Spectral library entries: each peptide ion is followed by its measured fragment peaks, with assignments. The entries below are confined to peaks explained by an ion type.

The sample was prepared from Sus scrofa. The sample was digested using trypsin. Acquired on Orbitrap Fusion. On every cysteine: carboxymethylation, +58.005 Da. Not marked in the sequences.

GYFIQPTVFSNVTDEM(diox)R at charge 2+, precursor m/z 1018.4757
175.117 (int. 1) [y1]
193.097 (int. 7) [a2]
221.091 (int. 6) [b2]
233.164 (int. 7) [int. FI-28]
242.149 (int. 4) [int. IQ]
261.159 (int. 4) [int. FI]
338.149 (int. 2) [y2]
349.150 (int. 3) [int. FSN]
368.160 (int. 52) [b3]
389.219 (int. 5) [int. FIQ]
453.249 (int. 6) [a4]
467.191 (int. 5) [y3]
481.245 (int. 16) [b4]
581.308 (int. 5) [a5]
582.218 (int. 2) [y4]
609.303 (int. 4) [b5]
683.267 (int. 6) [y5]
714.329 (int. 8) [y12^2+]
769.352 (int. 8) [y13-18^2+]
782.336 (int. 2) [y6]
896.381 (int. 4) [y7]
906.478 (int. 1) [b8]
983.411 (int. 10) [y8]
1130.480 (int. 25) [y9]
1229.552 (int. 5) [y10]
1330.596 (int. 5) [y11]
1409.626 (int. 4) [y12-18]
1410.639 (int. 5) [y12-18 13C]
1427.647 (int. 100) [y12]
1538.683 (int. 8) [y13-17]
1555.702 (int. 11) [y13]
Confidence: 90%

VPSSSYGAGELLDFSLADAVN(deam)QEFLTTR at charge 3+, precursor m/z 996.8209
173.129 (int. 4) [int. SL-28]
175.120 (int. 7) [y1]
201.124 (int. 6) [int. SL]
258.110 (int. 5) [int. QE]
276.169 (int. 17) [y2]
300.156 (int. 9) [int. GEL]
371.198 (int. 5) [b4]
377.217 (int. 45) [y3]
387.188 (int. 10) [int. SLAD]
458.230 (int. 8) [b5]
490.303 (int. 31) [y4]
581.299 (int. 14) [y10-18^2+]
603.281 (int. 5) [b6-18]
621.290 (int. 8) [b6]
637.372 (int. 24) [y5]
638.810 (int. 9) [y11-18^2+]
749.355 (int. 16) [b8]
766.417 (int. 16) [y6]
877.456 (int. 9) [y7-17]
894.475 (int. 36) [y7]
917.411 (int. 7) [b10-18]
935.416 (int. 41) [b10]
1009.503 (int. 100) [y8]
1048.502 (int. 44) [b11]
1108.573 (int. 48) [y9]
1143.577 (int. 7) [b12-18]
1161.582 (int. 37) [b12]
1179.607 (int. 32) [y10]
1276.618 (int. 53) [b13]
1294.636 (int. 67) [y11]
1365.678 (int. 40) [y12]
1423.675 (int. 9) [b14]
1478.743 (int. 11) [y13]
1492.703 (int. 27) [b15-18]
1510.708 (int. 9) [b15]
Confidence: 95%

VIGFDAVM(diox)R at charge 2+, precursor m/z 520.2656
120.082 (int. 48) [Imm-F]
129.115 (int. 2) [Imm-R]
143.120 (int. 3) [int. IG-28]
158.095 (int. 2) [y1-17]
171.115 (int. 3) [int. IG]
175.121 (int. 12) [y1]
177.104 (int. 6) [int. GF-28]
185.167 (int. 55) [a2]
205.100 (int. 7) [int. GF]
213.162 (int. 13) [b2]
242.189 (int. 3) [a3]
270.185 (int. 4) [b3]
320.129 (int. 3) [int. GFD]
321.128 (int. 4) [y2-17]
338.154 (int. 2) [y2]
420.196 (int. 2) [y3-17]
437.225 (int. 3) [y3]
508.263 (int. 23) [y4]
623.290 (int. 15) [y5]
770.359 (int. 7) [y6]
810.355 (int. 3) [y7-17]
827.383 (int. 100) [y7]
940.469 (int. 8) [y8]
Confidence: 90%